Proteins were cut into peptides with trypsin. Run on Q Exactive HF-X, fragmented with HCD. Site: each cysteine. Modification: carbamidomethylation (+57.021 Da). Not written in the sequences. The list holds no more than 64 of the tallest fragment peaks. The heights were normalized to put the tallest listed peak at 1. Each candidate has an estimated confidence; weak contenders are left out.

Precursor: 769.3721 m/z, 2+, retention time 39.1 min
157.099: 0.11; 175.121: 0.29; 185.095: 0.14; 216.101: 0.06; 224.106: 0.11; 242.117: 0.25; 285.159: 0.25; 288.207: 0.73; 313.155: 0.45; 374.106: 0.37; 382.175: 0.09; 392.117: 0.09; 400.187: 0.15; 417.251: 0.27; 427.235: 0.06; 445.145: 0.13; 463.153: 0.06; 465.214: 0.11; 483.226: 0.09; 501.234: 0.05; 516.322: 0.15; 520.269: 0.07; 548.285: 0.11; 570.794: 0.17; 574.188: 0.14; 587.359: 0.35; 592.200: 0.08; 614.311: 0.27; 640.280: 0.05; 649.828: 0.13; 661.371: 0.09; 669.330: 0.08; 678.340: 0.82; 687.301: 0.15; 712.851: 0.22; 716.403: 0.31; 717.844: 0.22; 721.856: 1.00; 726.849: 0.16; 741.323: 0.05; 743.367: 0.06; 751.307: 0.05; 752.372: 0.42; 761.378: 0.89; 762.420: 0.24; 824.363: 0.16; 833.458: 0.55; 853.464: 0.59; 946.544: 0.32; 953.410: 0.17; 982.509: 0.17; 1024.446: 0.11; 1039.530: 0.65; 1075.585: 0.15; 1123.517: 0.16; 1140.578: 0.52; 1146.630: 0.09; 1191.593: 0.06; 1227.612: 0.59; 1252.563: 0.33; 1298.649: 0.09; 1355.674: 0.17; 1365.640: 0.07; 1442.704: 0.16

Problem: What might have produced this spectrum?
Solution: EDM[Oxidation]AEIATLNTGTR, probability 0.99

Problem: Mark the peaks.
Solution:
- 175.121: y1
- 374.106: b3-H2O
- 392.117: b3
- 445.145: b4-H2O
- 463.153: b4
- 548.285: y5
- 574.188: b5-H2O
- 592.200: b5
- 661.371: y6
- 762.420: y7
- 833.458: y8
- 946.544: y9
- 1075.585: y10
- 1146.630: y11

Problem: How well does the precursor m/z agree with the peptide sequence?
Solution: Taking 769.3618 as the calculated m/z, the error equals +13.4 ppm.

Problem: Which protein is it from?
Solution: Aldo/keto reductase (CKN69_08495, A0A7Z8CY08, Carnobacterium divergens), residues 254 to 267 (not unique: other genes encoding it, 2).

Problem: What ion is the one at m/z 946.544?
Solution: Ion y9 is the peak at m/z 946.544: the last 9 residues (IATLNTGTR), charge 1+.

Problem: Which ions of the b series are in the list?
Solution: b3, b4 and b5.